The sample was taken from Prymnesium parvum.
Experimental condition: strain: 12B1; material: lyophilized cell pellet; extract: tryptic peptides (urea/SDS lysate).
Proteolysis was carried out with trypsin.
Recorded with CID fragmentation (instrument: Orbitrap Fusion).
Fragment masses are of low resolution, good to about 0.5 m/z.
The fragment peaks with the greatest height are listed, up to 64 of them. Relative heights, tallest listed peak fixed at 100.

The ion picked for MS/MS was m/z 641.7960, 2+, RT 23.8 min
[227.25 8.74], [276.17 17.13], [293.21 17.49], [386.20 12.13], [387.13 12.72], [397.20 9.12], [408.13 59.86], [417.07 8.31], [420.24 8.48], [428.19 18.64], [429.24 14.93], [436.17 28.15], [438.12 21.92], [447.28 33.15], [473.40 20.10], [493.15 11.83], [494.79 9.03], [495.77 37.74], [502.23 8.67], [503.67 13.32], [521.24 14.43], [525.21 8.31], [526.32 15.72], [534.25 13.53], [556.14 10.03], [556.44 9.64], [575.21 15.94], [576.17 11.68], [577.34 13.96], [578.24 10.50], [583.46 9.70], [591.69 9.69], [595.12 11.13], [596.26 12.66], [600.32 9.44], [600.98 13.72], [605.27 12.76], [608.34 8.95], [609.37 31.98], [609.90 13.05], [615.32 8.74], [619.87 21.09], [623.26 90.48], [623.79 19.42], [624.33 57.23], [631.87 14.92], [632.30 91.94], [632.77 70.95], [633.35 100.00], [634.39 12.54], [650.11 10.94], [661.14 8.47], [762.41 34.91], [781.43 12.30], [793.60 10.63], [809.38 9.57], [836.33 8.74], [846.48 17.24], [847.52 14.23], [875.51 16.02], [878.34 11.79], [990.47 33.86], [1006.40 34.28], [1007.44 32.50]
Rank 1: YEDLEGEGSKR [0.99]
Elemental formula: C53H83N15O22 | Calculated monoisotopic mass: 1281.5837 Da | Precursor mass error: -4.9 ppm | Share of listed intensity explained: 34% | Cleavages seen: 5 of 10 | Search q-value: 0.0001 | From protein: polyribonucleotide nucleotidyltransferase (AB1Y20_019458, A0AB34JR88) | Protein positions: 490-500 | Organism: Prymnesium parvum
Peaks accounted for: y6 633.35 | parent-H2O²⁺ 632.77 | b3 408.13 | y9²⁺ 495.77 | y7 762.41 | y9 990.47 | y4 447.28 | b2 293.21 | y8 875.51 | b4 521.24 | y6 isotope 634.39 | a4 493.15 | y6-H2O 615.32 | b7 836.33